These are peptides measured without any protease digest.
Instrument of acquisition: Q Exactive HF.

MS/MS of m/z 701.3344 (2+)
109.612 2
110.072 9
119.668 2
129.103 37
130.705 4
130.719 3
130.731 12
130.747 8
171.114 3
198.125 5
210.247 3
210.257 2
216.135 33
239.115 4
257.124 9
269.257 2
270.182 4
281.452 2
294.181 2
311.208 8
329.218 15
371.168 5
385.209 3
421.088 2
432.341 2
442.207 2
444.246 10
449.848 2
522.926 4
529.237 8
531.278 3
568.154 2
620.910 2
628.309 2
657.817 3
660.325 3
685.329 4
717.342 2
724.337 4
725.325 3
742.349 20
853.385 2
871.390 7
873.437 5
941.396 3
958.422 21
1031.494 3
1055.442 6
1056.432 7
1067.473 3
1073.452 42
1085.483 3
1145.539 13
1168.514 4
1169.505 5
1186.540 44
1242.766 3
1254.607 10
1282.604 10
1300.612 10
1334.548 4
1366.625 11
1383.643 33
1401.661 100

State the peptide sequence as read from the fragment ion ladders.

Given a precursor m/z of 701.3344 and a charge of 2+, the neutral mass equals 1400.654 Da.

y series from the C-terminal end, starting value H2O + H+ (19.018):
y2 257.124: +238.106 = a gap that may be H + T (this step gives no order)
y3 371.168: +114.044 = N
y4 442.207: +71.039 = A
y5 529.237: +87.030 = S
y6 628.309: +99.072 = V
y7 685.329: +57.020 = G
y8 742.349: +57.020 = G
y9 871.390: +129.041 = E
y10 958.422: +87.032 = S
y11 1073.452: +115.030 = D
y12 1186.540: +113.088 = L/I
Intact peptide (MH+) less the final y ion: 215.12 = a gap that may be K + S (this step gives no order)

b series from the N-terminal end, starting value H+ (1.007):
b2 216.135: +215.128 = a gap that may be K + S (this step gives no order)
b3 329.218: +113.083 = L/I
b4 444.246: +115.028 = D
b5 531.278: +87.032 = S
b6 660.325: +129.047 = E
b7 717.342: +57.017 = G
b(n) 873.437: +156.095 = a gap that may be R, or G + V (this step gives no order)
b(n) 1031.494: +158.057 = a gap that may be A + S, or G + T (this step gives no order)
b(n) 1145.539: +114.045 = N
b(n) 1282.604: +137.065 = H
Delta mass, final b ion to full peptide (MH+ minus water): 101.05 = T

What the steps support is [215.128]LDSEGGVSANHT; they leave the rest open. L = Leu or Ile.

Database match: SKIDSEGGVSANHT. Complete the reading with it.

SK accounts for the 215.128 gap (calc. 215.127).
The peptide's calculated mass is 1400.653 Da.

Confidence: 0.99
Fragment ions: 257.124: y2, 371.168: y3, 442.207: y4, 529.237: y5, 628.309: y6, 685.329: y7, 742.349: y8, 871.390: y9, 958.422: y10, 1073.452: y11, 1186.540: y12, 657.817: y13^2+, 216.135: b2, 329.218: b3, 444.246: b4, 531.278: b5, 660.325: b6, 717.342: b7, 873.437: b9, 1031.494: b11, 1145.539: b12, 1282.604: b13, 239.115: y2-H2O, 724.337: y8-H2O, 725.325: y8-NH3, 853.385: y9-H2O, 941.396: y10-NH3, 1055.442: y11-H2O, 1056.432: y11-NH3, 1168.514: y12-H2O, 1169.505: y12-NH3, 198.125: b2-H2O, 311.208: b3-H2O, 1254.607: a13, 1401.661: prec, 110.072: Imm-H